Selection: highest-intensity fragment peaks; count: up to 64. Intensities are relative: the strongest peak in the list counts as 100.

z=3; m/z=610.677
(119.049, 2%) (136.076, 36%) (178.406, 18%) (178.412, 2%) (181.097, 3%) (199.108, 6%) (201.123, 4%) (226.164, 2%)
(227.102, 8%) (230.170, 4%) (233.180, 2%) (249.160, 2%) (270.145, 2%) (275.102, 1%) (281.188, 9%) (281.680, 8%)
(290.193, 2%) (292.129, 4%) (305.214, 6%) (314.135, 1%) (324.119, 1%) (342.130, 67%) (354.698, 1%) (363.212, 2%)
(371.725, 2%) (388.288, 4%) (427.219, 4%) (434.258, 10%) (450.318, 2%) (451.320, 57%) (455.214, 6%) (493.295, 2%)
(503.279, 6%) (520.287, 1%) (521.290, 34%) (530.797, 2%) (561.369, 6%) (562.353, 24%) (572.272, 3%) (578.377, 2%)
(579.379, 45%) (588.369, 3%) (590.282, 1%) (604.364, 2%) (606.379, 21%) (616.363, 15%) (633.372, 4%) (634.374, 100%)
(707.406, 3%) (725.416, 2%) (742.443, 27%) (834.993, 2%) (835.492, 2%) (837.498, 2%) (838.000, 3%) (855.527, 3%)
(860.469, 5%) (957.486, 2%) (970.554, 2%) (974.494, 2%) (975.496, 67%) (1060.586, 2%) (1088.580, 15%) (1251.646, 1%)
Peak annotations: 136.076 Imm-Y, 199.108 internal PE-CO, 201.123 internal SI, 226.164 y1++, 227.102 internal PE, 281.680 y2-NH3++, 290.193 y2++, 292.129 internal YQ, 305.214 tag ion, 324.119 internal PED-H2O, 342.130 internal PED, 363.212 y3-NH3++, 371.725 y3++, 427.219 internal SIPE, 434.258 b1, 451.320 y1, 455.214 internal IPED, 493.295 a2, 503.279 b2-H2O, 521.290 b2, 561.369 y2-H2O, 562.353 y2-NH3, 579.379 y2, 606.379 a3, 616.363 b3-H2O, 634.374 b3, 725.416 y3-NH3, 742.443 y3, 855.527 y4, 860.469 b5, 957.486 b6-H2O, 970.554 y5, 975.496 b6, 1060.586 a7, 1088.580 b7, 1251.646 b8
Top hit: (tmtpro)-ESIPEDLYQK(tmtpro)
Est. probability: 99%
Other candidates: n/a
Modifications: a TMTpro tag on the N-terminus and a TMTpro tag on K10
Molecular formula: C70[13C]14H134N14[15N]4O26
Intensity explained: 88%
Bond coverage: 8 of 9
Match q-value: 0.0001
Protein: Biotin--protein ligase (HLCS, P50747)
Protein's organism: Homo sapiens
Measured neutral mass: 1829.009 Da
Order taken from the database: P4-E5

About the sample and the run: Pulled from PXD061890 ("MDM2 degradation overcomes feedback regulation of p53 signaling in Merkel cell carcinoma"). Sample from Homo sapiens. The protease used was trypsin. Mass spectrometer: Orbitrap Fusion Lumos. Fragmentation method: HCD.